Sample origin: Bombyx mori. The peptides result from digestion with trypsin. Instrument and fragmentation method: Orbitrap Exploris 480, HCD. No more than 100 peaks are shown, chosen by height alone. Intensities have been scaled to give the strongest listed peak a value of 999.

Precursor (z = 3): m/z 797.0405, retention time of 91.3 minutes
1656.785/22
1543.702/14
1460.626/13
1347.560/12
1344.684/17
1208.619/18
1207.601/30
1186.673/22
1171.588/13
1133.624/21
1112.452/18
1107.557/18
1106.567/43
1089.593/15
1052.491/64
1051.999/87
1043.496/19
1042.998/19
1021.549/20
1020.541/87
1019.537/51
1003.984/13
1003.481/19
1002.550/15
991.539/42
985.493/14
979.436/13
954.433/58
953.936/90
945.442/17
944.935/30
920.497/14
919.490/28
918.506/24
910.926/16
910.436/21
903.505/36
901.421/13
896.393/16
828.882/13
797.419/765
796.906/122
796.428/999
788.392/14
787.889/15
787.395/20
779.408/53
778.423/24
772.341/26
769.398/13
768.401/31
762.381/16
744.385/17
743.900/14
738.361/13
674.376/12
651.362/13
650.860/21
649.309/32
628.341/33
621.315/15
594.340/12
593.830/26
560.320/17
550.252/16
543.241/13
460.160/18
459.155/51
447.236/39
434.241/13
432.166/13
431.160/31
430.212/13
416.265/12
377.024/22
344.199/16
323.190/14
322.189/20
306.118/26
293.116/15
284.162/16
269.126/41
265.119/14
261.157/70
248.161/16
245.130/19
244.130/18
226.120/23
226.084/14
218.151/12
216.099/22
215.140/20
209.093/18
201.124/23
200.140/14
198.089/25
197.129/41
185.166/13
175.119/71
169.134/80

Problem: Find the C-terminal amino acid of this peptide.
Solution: Lysine, written K.

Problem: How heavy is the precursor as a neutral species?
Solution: Applying (m/z − 1.00728) × 3 yields 2388.100 Da.

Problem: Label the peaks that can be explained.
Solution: 261.157 -> y2 +NK; 447.236 -> y3 +W; 560.320 -> y4 +L; 991.539 -> y8; 1106.567 -> y9 +N[+0.9840]; 1207.601 -> y10 +T; 1344.684 -> y11 +H; 953.936 -> y17^2+; 1003.481 -> y18^2+ +V; 1051.999 -> y19^2+ +P; 244.130 -> y2-NH3; 430.212 -> y3-NH3; 901.421 -> y16-H2O^2+; 944.935 -> y17-H2O^2+; 1042.998 -> y19-H2O^2+; 269.126 -> b3-H2O; 284.162 -> int(PVS); 543.241 -> int(PVSGSD); 945.442 -> y17-H2O^2+ M+1; 954.433 -> y17^2+ M+1; 1003.984 -> y18^2+ M+1; 1043.496 -> y19-H2O^2+ M+1; 1052.491 -> y19^2+ M+1

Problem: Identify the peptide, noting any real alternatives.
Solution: ASQPVSGSDSEHTN[+0.9840]GLFNLWNK
How sure: firm, 99%
Lower-ranked matches: -

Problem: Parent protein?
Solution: Uncharacterized protein (A0A8R2M5H8), residues 772 to 793.

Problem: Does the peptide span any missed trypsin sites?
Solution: None present.

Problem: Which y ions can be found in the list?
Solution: y2, y3, y4, y8, y9, y10, y11, y17, y18 and y19.

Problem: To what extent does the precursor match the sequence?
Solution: The computed m/z is 797.0400; the error is therefore +0.6 ppm.